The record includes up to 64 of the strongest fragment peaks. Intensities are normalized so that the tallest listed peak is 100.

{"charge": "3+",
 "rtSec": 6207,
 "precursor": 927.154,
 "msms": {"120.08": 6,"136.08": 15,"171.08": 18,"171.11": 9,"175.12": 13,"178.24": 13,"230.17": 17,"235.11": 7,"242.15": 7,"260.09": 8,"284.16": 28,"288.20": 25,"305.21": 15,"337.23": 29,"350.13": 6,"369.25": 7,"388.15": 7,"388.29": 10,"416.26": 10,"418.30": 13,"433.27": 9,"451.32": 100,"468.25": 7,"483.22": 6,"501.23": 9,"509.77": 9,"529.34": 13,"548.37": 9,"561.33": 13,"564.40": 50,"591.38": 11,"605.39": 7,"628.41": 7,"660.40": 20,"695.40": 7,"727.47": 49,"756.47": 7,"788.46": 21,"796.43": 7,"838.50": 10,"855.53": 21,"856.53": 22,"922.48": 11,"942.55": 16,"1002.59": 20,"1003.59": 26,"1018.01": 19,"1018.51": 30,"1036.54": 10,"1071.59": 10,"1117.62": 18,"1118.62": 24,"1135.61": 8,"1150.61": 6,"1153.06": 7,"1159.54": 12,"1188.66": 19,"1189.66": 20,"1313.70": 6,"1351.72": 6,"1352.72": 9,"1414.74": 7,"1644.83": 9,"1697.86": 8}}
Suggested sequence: [TMTpro]-QQVQM[Oxidation]TVTETNQEWQVLQLR
Estimated probability: 99%
Other contenders: nothing close
Modified residues: a TMTpro tag on the N-terminus and oxidation on M5; Chemical formula: C113[13C]7H196N32[15N]2O39S; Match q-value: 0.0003; From protein: TATA-binding protein-associated factor 172 (BTAF1, O14981); Species: Homo sapiens; Observed mass: 2778.440 Da; Residues whose order the peaks leave open: M5-T6, T8-E9, N11-Q12
Annotation:
y1 +R: 175.12
y2 +L: 288.20
y3 +Q: 416.26
y4 +L: 529.34
y5 +V: 628.41
y6 +Q: 756.47
y7 +W: 942.55
y8 +E: 1071.59
y10 +NQ: 1313.70
y11 +T: 1414.74
y13 +TE: 1644.83
b1 +[TMTpro]-Q: 433.27
b2 +Q: 561.33
b3 +V: 660.40
b4 +Q: 788.46
b6 +M[Oxidation]T: 1036.54
b7 +V: 1135.61
cleaved tag: 305.21

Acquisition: This sample is of Homo sapiens origin. The protease used was trypsin. Instrument: Orbitrap Fusion Lumos, HCD.